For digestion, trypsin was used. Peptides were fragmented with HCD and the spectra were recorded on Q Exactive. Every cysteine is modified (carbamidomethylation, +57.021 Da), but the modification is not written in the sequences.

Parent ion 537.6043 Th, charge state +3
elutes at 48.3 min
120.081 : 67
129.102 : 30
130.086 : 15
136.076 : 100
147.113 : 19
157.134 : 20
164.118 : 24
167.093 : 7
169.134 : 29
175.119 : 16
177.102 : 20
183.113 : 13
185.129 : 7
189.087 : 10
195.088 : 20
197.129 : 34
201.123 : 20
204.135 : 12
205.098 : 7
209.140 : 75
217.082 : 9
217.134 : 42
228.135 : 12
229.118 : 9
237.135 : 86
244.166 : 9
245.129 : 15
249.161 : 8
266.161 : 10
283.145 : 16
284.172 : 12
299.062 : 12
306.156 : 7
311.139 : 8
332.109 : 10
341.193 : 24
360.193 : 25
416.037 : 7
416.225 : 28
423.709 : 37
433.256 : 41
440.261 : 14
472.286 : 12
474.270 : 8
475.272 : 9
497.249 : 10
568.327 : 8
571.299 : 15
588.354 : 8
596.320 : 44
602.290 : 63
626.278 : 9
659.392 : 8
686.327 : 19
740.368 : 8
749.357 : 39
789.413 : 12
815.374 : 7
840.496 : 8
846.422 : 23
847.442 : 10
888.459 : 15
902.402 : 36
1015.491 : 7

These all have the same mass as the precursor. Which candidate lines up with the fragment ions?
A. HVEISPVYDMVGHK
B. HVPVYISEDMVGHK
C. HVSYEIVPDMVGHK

The answer is HVPVYISEDMVGHK, option B.

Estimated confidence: 0.99
Annotation: y1-H2O = 129.10, y1-NH3 = 130.09, imm Y = 136.08, y1 = 147.11, int. GH-CO = 167.09, int. VP-CO = 169.13, int. IS-H2O = 183.11, int. SE-CO = 189.09, int. GH = 195.09, int. VP = 197.13, int. IS = 201.12, a2 = 209.14, int. SE = 217.08, b4 2+ = 217.13, b2 = 237.14, y2-H2O = 266.16, y2 = 284.17, int. SED = 332.11, y3 = 341.19, int. PVY = 360.19, b4 = 433.26, y4 = 440.26, a5 = 568.33, y5 = 571.30, b5 = 596.32, y6 = 686.33, y7 = 815.37, y8 = 902.40, y9 = 1015.49